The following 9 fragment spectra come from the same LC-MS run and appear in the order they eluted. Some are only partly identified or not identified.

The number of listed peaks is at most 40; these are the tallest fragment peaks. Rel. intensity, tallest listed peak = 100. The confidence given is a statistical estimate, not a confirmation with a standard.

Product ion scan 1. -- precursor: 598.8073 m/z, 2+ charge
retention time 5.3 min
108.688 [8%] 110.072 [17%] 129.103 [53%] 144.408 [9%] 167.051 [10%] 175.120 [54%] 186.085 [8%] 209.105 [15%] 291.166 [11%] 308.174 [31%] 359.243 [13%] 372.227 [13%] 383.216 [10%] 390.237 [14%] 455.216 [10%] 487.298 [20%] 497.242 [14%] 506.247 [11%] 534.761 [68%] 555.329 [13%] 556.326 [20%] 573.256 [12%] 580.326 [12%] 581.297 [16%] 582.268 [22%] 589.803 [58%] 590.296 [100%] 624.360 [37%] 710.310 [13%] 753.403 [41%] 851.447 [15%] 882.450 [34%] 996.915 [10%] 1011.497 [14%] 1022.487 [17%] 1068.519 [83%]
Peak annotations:
* 175.120 = y1
* 359.243 = y3
* 487.298 = y4
* 624.360 = y5
* 753.403 = y6
* 882.450 = y7
* 1011.497 = y8
* 506.247 = y8^2
* 1068.519 = y9
* 534.761 = y9^2
* 573.256 = b5
* 710.310 = b6
* 1022.487 = b9
* 497.242 = y8-H2O^2
* 589.803 = prec-H2O^2
* 590.296 = prec-NH3^2
* 110.072 = Imm-H
Plausible peptides:
- KGEEEHQALR (prob. 99%)

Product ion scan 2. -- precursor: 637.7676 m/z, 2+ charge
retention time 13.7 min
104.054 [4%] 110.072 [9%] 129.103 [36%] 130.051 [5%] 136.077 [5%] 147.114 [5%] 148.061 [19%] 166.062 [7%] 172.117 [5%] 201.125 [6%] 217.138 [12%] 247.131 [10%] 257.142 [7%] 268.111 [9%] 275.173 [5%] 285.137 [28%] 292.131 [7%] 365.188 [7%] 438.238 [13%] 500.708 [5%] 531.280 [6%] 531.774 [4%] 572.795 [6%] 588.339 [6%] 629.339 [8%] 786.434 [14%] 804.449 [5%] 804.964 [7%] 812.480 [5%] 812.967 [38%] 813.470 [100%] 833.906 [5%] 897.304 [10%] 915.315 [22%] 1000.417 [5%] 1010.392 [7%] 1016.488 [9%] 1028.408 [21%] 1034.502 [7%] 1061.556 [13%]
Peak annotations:
* 148.061 = y1
* 247.131 = y2
* 915.315 = b8
* 1028.408 = b9
* 130.051 = y1-H2O
* 897.304 = b8-H2O
* 1010.392 = b9-H2O
* 104.054 = Imm-M
* 110.072 = Imm-H
Plausible peptides:
- EMSEHGEDIVE (prob. 90%)

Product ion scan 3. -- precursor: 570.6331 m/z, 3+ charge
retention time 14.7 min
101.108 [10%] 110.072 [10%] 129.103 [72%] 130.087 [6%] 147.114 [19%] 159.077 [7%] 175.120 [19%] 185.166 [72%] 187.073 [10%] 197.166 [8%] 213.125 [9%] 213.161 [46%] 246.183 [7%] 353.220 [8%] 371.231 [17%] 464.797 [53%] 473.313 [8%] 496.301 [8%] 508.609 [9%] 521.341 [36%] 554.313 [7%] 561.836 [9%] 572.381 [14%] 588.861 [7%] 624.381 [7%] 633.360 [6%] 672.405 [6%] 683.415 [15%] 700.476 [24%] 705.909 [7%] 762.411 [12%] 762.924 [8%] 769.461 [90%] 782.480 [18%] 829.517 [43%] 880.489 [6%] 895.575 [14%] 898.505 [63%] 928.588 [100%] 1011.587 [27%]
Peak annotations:
* 175.120 = y1
* 496.301 = y4
* 633.360 = y5
* 762.411 = y14^2
* 508.609 = y14^3
* 187.073 = b2
* 159.077 = a2
* 101.108 = Imm-K
* 110.072 = Imm-H
Plausible peptides:
- GESGTGKELFAHAIHR (prob. 90%)
Another precursor seems to contribute: VIVEKVNIVK, charge 2, m/z 570.87; its peaks: y1 147.114, b2 213.161, y2 246.183, y4 473.313, y5 572.381, y6 700.476, b7 782.480, y7 829.517, y8 928.588

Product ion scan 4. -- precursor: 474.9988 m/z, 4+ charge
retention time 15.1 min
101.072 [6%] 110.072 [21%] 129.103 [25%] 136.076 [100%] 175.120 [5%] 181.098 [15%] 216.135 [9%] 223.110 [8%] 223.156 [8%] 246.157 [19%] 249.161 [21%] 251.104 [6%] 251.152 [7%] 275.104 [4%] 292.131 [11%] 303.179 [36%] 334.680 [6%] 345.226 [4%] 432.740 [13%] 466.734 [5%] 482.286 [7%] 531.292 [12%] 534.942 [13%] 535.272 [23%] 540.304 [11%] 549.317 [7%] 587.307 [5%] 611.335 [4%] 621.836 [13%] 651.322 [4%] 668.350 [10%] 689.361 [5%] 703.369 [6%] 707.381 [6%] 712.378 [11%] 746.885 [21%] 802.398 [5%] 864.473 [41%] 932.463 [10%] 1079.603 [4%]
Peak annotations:
* 175.120 = y1
* 303.179 = y2
* 531.292 = y4
* 668.350 = y5
* 334.680 = y5^2
* 864.473 = y7
* 432.740 = y7^2
* 1079.603 = y9
* 540.304 = y9^2
* 621.836 = y10^2
* 703.369 = y11^2
* 746.885 = y12^2
* 651.322 = y5-NH3
* 802.398 = y13-NH3^2
* 249.161 = a2
* 216.135 = SK internal
* 223.110 = SY-CO internal
* 251.104 = SY internal
* 292.131 = YQ internal
* 101.072 = Imm-Q
* 110.072 = Imm-H
* 136.076 = Imm-Y
Plausible peptides:
- IYQSYYSKPVHLDQR (prob. 99%)
Another precursor seems to contribute: HLGAIGYTEHGLR, charge 3, m/z 475.25; its peaks: b2 251.152, y3 345.226, y4 482.286, b6 549.317, b7 712.378, y8 932.463

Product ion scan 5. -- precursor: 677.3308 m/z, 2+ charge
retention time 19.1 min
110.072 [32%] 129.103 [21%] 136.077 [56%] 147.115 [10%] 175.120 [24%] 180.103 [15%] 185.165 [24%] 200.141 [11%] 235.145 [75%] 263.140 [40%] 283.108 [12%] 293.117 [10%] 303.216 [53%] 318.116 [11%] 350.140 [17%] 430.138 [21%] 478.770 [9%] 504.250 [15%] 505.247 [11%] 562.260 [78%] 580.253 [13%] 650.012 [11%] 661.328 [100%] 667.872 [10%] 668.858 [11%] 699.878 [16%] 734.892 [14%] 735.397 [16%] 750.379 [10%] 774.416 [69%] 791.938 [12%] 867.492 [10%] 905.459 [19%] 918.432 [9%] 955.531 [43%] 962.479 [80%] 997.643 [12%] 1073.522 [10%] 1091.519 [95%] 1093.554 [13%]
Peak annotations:
* 175.120 = y1
* 562.260 = y5
* 661.328 = y6
* 774.416 = y7
* 905.459 = y8
* 962.479 = y9
* 1091.519 = y10
* 263.140 = b2
* 235.145 = a2
* 293.117 = YE internal
* 318.116 = EGM internal
* 136.077 = Imm-Y
Plausible peptides:
- VYEGMIVGENSR (prob. 99%)

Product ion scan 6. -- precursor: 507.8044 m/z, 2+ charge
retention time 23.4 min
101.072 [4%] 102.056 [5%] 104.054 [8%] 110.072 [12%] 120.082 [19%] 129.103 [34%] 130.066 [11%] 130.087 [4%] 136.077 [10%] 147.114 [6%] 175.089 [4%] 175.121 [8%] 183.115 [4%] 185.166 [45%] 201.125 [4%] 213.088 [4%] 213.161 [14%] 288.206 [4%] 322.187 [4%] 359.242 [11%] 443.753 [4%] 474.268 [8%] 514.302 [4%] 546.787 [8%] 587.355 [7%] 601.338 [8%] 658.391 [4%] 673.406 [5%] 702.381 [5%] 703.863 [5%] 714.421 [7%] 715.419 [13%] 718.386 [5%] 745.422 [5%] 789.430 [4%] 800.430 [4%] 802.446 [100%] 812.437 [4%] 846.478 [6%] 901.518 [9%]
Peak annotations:
* 175.121 = y1
* 288.206 = y2
* 359.242 = y3
* 474.268 = y4
* 587.355 = y5
* 658.391 = y6
* 715.419 = y7
* 802.446 = y8
* 901.518 = y9
* 213.161 = b2
* 185.166 = a2
Plausible peptides:
- LVSGALDALR (prob. 99%)

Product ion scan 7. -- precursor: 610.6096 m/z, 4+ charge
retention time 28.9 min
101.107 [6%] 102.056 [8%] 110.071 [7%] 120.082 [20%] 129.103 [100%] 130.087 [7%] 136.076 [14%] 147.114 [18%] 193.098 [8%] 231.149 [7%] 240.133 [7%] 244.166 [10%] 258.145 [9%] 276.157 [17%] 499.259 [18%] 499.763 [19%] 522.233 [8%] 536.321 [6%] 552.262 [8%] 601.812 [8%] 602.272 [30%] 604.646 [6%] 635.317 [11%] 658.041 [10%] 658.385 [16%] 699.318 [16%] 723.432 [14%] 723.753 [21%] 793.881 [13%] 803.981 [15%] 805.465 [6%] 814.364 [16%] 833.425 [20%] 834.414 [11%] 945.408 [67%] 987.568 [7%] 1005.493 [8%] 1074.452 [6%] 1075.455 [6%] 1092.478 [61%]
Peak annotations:
* 147.114 = y1
* 803.981 = y14^2
* 536.321 = y14^3
* 658.041 = y17^3
* 723.432 = y19^3
* 129.103 = y1-H2O
* 130.087 = y1-NH3
* 244.166 = a3
* 101.107 = Imm-K
* 102.056 = Imm-E
* 110.071 = Imm-H
Plausible peptides:
- TGIPVHEVPLEEALKREPLLAK (prob. 60%)

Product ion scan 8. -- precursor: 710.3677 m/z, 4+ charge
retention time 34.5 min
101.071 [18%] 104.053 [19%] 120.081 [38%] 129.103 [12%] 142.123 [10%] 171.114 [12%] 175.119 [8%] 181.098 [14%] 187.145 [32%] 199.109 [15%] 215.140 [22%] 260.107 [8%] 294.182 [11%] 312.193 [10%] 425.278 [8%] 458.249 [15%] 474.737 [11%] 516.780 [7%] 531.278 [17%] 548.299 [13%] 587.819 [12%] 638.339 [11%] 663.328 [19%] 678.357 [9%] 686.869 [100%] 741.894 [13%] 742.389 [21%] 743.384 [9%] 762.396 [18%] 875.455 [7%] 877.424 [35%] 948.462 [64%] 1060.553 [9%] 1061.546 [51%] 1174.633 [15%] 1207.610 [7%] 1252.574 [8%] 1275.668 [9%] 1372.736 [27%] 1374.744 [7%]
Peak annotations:
* 175.119 = y1
* 548.299 = y4
* 663.328 = y5
* 762.396 = y6
* 877.424 = y7
* 948.462 = y8
* 474.737 = y8^2
* 1061.546 = y9
* 531.278 = y9^2
* 1174.633 = y10
* 587.819 = y10^2
* 1275.668 = y11
* 638.339 = y11^2
* 1372.736 = y12
* 686.869 = y12^2
* 458.249 = y12^3
* 215.140 = b2
* 1060.553 = b10
* 1207.610 = b11
* 678.357 = y12-NH3^2
* 741.894 = y13-H2O^2
* 742.389 = y13-NH3^2
* 187.145 = a2
* 171.114 = GL internal
* 181.098 = PT-H2O internal
* 199.109 = PT internal
* 260.107 = MQ internal
* 294.182 = PTI-H2O internal
* 312.193 = PTI internal
* 425.278 = PTIL internal
* 101.071 = Imm-Q
* 104.053 = Imm-M
* 120.081 = Imm-F
Plausible peptides:
- LTNNGLDKGFFMQPTILADVDNKMR (prob. 99%)

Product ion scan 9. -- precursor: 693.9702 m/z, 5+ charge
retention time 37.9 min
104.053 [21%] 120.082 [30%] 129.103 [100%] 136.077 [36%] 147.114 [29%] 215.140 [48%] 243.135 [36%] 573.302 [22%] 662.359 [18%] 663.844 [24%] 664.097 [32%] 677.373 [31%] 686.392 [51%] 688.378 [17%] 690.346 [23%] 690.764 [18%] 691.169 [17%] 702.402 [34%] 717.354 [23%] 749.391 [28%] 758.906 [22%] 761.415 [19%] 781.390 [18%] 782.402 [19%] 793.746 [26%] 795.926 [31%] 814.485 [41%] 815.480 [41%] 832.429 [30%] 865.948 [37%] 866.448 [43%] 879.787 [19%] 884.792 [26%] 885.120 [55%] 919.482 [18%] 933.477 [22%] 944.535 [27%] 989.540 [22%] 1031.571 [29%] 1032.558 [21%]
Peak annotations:
* 147.114 = y1
* 702.402 = y6
* 717.354 = y12^2
* 781.390 = y13^2
* 884.792 = y22^3
* 573.302 = b5
* 686.392 = b6
* 814.485 = b7
* 677.373 = b12^2
* 758.906 = b13^2
* 129.103 = y1-H2O
* 120.082 = Imm-F
* 136.077 = Imm-Y
* 885.120 = y22^3 iso1
Plausible peptides:
- SRTEVIKPEEALYLFQKTEDEEKAEELLK (prob. 90%)

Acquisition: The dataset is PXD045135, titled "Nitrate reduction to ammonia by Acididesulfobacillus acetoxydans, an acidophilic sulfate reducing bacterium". Species sampled: Acididesulfobacillus acetoxydans. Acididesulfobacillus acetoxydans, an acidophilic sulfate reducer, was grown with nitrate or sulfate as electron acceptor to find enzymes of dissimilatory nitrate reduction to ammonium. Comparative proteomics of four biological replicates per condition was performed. Cells sonicated, proteins reduced, alkylated, captured by protein aggregation capture, trypsin digested, C8 cleanup; nanoLC EASY-nLC1000 C18 50 min gradient, Orbitrap Exploris 480 DDA, MaxQuant LFQ. Enzyme used for proteolysis: trypsin. Fragment spectra were generated by HCD and measured on Orbitrap Exploris 480.